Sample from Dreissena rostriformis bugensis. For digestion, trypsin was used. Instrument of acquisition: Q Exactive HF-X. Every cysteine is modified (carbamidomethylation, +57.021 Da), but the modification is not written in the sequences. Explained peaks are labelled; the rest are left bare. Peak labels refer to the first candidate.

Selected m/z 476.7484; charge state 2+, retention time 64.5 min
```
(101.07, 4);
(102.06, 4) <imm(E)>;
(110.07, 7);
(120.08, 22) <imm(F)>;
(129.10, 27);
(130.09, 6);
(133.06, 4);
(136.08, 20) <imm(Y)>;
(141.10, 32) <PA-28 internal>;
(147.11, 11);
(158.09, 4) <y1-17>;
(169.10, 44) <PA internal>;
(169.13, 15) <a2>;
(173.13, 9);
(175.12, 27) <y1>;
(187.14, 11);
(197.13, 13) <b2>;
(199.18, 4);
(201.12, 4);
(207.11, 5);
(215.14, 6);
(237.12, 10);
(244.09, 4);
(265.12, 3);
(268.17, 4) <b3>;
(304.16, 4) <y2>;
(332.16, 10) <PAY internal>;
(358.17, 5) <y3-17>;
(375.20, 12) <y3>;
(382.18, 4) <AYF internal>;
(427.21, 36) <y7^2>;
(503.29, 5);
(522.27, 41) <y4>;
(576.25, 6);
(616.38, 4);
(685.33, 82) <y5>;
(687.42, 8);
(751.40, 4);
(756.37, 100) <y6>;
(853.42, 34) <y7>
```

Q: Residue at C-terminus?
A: Arginine [R].

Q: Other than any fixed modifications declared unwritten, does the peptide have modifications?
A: The answer is no.

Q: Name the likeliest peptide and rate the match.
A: VPAYFAER (prob. 0.99)

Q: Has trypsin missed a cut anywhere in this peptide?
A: It has none.